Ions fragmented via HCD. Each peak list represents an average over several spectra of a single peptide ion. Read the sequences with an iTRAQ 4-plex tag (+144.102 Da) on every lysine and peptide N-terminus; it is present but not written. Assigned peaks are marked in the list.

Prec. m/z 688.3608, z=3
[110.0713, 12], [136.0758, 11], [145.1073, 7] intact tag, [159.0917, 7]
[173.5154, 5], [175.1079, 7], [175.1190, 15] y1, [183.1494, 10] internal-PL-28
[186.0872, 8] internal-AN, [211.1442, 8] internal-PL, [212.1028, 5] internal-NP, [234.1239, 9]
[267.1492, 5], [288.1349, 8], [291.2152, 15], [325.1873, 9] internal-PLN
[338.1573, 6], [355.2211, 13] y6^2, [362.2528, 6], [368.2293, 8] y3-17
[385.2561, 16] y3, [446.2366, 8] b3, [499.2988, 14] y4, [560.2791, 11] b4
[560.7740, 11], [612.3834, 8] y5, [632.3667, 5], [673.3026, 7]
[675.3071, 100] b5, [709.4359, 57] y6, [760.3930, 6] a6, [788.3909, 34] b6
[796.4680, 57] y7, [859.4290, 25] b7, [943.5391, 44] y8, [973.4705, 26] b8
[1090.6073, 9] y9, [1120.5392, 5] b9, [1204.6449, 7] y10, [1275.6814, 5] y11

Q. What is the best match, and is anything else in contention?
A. ATENDIANFFSPLNPIR, 0.99

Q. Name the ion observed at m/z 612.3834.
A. The ion observed at m/z 612.3834 is y5. It represents the last 5 residues (LNPIR), charge 1+.

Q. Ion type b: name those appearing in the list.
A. b3, b4, b5, b6, b7, b8 and b9.

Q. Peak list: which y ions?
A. y1, y3, y4, y5, y6, y7, y8, y9, y10 and y11.